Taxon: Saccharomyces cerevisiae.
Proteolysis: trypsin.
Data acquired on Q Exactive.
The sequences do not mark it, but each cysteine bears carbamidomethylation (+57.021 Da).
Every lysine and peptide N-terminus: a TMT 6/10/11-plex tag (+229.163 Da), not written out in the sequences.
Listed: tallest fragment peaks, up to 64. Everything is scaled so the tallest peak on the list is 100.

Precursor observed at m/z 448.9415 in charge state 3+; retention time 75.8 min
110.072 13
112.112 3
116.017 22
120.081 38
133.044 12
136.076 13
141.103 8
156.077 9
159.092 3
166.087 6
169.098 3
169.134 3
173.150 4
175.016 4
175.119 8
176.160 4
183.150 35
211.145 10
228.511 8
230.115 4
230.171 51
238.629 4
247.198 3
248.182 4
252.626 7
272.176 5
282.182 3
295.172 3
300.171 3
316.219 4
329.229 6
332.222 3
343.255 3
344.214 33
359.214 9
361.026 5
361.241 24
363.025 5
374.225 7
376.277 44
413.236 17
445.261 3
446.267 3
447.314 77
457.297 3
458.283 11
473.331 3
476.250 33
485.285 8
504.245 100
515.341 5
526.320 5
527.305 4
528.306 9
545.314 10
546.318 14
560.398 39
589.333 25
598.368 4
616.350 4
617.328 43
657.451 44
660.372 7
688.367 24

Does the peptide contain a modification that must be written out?
No, none to report.

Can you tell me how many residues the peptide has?
8 residues long.

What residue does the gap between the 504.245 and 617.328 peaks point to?
With a residue mass of 113.084, leucine or isoleucine (L/I) matches the gap of 113.083.

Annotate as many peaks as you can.
376.277 y1, 447.314 y2, 560.398 y3, 657.451 y4, 329.229 y4^2, 344.214 b1, 504.245 b2, 617.328 b3, 688.367 b4, 316.219 a1, 476.250 a2, 589.333 a3, 660.372 a4, 141.103 int AP-28, 169.098 int AP, 183.150 int PL-28, 211.145 int PL, 282.182 int LAP, 133.044 immonium C(cam), 230.171 tag ion

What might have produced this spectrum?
{"NCLAPLAK": "99%"}

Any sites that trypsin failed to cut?
No missed sites.

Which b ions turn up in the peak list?
b1, b2, b3 and b4.

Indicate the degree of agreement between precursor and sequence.
Computed m/z 448.9406, giving +1.9 ppm error.

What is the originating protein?
Glyceraldehyde-3-phosphate dehydrogenase 1 (TDH1, P00360), residues 153 to 160; the same sequence is also encoded elsewhere (other genes: 2).